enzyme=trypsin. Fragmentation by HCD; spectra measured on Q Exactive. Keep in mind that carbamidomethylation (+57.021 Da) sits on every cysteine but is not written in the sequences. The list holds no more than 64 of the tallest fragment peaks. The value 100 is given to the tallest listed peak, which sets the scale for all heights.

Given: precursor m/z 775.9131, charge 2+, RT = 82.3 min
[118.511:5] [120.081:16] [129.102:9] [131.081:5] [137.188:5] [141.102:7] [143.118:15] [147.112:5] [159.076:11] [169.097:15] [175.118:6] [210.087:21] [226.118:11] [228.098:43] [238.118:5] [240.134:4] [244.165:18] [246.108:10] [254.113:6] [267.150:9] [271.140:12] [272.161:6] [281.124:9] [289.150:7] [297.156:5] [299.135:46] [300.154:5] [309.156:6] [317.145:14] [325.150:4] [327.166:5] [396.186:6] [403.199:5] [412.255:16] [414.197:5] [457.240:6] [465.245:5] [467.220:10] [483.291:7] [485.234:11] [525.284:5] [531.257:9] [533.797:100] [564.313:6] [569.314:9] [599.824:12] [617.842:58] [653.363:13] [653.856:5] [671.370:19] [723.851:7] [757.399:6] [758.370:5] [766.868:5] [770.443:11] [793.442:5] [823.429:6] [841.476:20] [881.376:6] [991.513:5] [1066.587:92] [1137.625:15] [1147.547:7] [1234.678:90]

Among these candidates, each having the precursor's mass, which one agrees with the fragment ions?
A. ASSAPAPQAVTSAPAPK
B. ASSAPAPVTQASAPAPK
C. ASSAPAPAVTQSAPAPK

Selected: A, ASSAPAPQAVTSAPAPK.

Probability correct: 99%
Ion assignments: 129.102 y(1)-H2O; 131.081 a(2); 141.102 int. AP-CO; 147.112 y(1); 159.076 b(2); 169.097 int. AP; 226.118 int. PQ; 228.098 b(3)-H2O; 240.134 int. APA; 244.165 y(2); 246.108 b(3); 272.161 int. AVT; 289.150 a(4); 297.156 int. APQ; 299.135 b(4)-H2O; 317.145 b(4); 327.166 int. SAPA; 396.186 b(5)-H2O; 412.255 y(4); 414.197 b(5); 457.240 a(6); 465.245 int. PAPQA; 467.220 b(6)-H2O; 483.291 y(5); 485.234 b(6); 525.284 y(11)-NH3++; 533.797 y(11)++; 564.313 int. PAPQAV; 569.314 y(12)++; 617.842 y(13)++; 653.363 y(14)++; 671.370 y(7); 770.443 y(8); 841.476 y(9); 1066.587 y(11); 1137.625 y(12); 1234.678 y(13)